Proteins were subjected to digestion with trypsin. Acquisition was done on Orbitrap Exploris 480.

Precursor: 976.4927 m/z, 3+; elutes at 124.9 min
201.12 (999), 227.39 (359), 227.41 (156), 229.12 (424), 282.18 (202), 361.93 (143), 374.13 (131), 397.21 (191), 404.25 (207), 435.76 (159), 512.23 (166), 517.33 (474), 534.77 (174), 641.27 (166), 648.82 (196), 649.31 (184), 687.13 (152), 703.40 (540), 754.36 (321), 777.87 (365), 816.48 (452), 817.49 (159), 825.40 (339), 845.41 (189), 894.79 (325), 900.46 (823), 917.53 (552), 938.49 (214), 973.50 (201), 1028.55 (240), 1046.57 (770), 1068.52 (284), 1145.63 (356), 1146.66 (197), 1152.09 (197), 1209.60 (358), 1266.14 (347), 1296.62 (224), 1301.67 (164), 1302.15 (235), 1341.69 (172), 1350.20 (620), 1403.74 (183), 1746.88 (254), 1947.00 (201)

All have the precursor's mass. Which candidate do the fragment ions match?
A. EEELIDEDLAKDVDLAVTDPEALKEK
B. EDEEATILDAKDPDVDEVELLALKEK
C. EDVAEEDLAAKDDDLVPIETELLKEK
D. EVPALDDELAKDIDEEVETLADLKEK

D, that is, EVPALDDELAKDIDEEVETLADLKEK.

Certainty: high
What each peak is: a2 201.12; b2 229.12; internal-PAL 282.18; b4 397.21; y3 404.25; y4 517.33; b12++ 648.82; y6 703.40; b14-NH3++ 754.36; y7 816.48; y24+++ 900.46; y8 917.53; y17++ 973.50; y9-H2O 1028.55; y9 1046.57; y10 1145.63; y20++ 1152.09; y21++ 1209.60; y22++ 1266.14; b12 1296.62; y23++ 1301.67; y24-NH3++ 1341.69; y24++ 1350.20; y12 1403.74; y15 1746.88